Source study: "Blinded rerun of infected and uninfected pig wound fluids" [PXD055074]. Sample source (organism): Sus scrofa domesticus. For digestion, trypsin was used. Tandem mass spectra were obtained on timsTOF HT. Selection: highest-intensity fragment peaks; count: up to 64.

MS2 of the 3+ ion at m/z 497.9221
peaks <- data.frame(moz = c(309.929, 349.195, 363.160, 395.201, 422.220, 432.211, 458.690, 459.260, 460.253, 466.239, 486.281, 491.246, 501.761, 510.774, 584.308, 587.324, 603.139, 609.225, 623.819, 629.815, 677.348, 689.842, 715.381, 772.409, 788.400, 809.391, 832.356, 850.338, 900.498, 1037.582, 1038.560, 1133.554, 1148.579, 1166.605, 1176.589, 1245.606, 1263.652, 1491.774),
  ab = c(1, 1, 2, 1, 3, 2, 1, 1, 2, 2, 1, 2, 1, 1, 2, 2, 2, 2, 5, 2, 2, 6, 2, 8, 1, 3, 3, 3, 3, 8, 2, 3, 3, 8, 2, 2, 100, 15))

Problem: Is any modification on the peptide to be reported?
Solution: No.

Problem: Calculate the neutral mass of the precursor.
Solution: 1490.744 Da, where the mass equals 3 times (m/z − 1.00728).

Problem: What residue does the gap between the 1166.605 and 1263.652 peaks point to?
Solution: The observed gap, 97.047, agrees with the residue mass of proline (P), 97.053.

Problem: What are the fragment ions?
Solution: 587.324 = y5 | 715.381 = y6 | 772.409 = y7 | 900.498 = y8 | 1166.605 = y10 | 1263.652 = y11 | 689.842 = y12^2 | 510.774 = y9-NH3^2 | 1148.579 = y10-H2O | 623.819 = y11-NH3^2 | 395.201 = int(EHK)

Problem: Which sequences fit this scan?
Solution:
1) LDPEHKGQQGVQR: 99%